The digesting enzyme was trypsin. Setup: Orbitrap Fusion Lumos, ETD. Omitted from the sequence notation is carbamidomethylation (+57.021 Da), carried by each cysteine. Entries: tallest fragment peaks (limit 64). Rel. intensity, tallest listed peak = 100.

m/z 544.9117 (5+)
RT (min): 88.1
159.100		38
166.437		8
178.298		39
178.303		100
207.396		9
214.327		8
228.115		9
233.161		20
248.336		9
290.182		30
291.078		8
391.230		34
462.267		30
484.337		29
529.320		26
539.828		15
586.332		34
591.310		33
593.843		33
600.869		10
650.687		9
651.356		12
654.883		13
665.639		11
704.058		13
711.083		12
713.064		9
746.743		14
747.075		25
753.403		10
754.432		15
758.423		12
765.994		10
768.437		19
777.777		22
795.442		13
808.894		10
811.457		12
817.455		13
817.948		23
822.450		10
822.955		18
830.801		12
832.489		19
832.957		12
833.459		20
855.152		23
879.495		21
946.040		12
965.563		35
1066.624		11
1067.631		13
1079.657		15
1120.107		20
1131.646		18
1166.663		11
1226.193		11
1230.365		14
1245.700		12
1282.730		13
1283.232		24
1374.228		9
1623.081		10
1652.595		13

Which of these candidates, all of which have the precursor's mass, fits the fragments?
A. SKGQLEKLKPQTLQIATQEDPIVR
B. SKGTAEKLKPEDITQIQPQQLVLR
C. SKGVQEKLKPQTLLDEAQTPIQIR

B - SKGTAEKLKPEDITQIQPQQLVLR. Looking at matched c and z ions, we get 5 for A, 25 for B and 6 for C.

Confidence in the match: near certain
Peak identities: z(1) (159.10), c(2) (233.16), c(3) (290.18), c(4) (391.23), c(5) (462.27), z(4) (484.34), c(10)^2 (529.32), z(9)^2 (539.83), c(16)^3 (586.33), c(6) (591.31), c(11)^2 (593.84), c(12)^2 (651.36), c(19)^3 (704.06), z(18)^3 (711.08), c(20)^3 (746.74), c(20)^3+i (747.08), c(14)^2 (758.42), z(13)^2 (768.44), z(20)^3 (777.78), z(21)^3 (811.46), c(22)^3 (817.46), c(15)^2 (822.45), c(15)^2+i (822.96), c(8) (832.49), z(14)^2 (832.96), z(14)^2+i (833.46), c(23)^3 (855.15), z(8) (965.56), z(9)+H (1079.66)